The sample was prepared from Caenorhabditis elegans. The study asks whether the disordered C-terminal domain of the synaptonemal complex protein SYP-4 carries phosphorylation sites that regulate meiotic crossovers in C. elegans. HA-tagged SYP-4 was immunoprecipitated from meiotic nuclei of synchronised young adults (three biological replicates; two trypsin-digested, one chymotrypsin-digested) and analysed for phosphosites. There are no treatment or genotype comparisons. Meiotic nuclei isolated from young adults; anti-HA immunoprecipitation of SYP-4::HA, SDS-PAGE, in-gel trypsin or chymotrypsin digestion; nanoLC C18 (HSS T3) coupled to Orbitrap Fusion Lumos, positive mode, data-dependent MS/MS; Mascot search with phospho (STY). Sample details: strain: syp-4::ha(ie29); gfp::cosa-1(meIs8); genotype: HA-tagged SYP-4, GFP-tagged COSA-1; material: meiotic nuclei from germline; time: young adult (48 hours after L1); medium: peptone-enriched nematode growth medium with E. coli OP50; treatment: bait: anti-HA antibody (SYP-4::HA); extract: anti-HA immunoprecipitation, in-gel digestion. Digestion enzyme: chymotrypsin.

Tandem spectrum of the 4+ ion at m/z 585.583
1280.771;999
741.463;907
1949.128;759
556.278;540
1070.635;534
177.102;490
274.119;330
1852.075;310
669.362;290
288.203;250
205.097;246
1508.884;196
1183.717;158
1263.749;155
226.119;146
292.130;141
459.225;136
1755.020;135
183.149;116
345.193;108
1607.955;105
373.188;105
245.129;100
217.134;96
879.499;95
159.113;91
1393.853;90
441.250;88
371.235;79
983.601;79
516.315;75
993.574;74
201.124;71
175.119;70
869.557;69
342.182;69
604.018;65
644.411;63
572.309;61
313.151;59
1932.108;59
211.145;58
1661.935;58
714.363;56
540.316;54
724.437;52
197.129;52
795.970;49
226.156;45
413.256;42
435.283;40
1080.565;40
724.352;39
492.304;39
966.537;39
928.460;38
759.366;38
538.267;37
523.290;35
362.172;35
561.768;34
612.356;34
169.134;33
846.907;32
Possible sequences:
1) GFSVPPFVDLPISNKPKVEIR, 99%
Modified residues: none
Theoretical neutral mass: 2338.3049 Da
Share of listed intensity explained: 89%
Cleavages seen: 18 of 20
Species: Caenorhabditis elegans
Termini: one end was not made by the enzyme
Order not shown by the fragments: G1-F2, V18-E19
Identified fragments: y11 (1280.771); y6 (741.463); y17 (1949.128); int(PPFVD) (556.278); y9 (1070.635); a2 (177.102); b3-H2O (274.119); y16 (1852.075); int(PPFVDL) (669.362); y2 (288.203); b2 (205.097); y13 (1508.884); y10 (1183.717); y11-NH3 (1263.749); b3 (292.130); int(PFVD) (459.225); y15 (1755.020); int(LP-CO) (183.149); y14 (1607.955); b4-H2O (373.188); int(PF) (245.129); int(PF-CO) (217.134); y12 (1393.853); int(VPPF) (441.250); y6++ (371.235); y8 (983.601); y4 (516.315); int(IS) (201.124); y1 (175.119); y7 (869.557); int(PPF) (342.182); y5 (644.411); int(PFVDL) (572.309); y17-NH3 (1932.108); int(LP) (211.145); b7-H2O (714.363); int(PISNK) (540.316); y6-NH3 (724.437); int(VP) (197.129); y14-NH3++ (795.970); int(KP) (226.156); y7++ (435.283); y8++ (492.304); b9-H2O (928.460); int(FVD) (362.172); int(VP-CO) (169.134)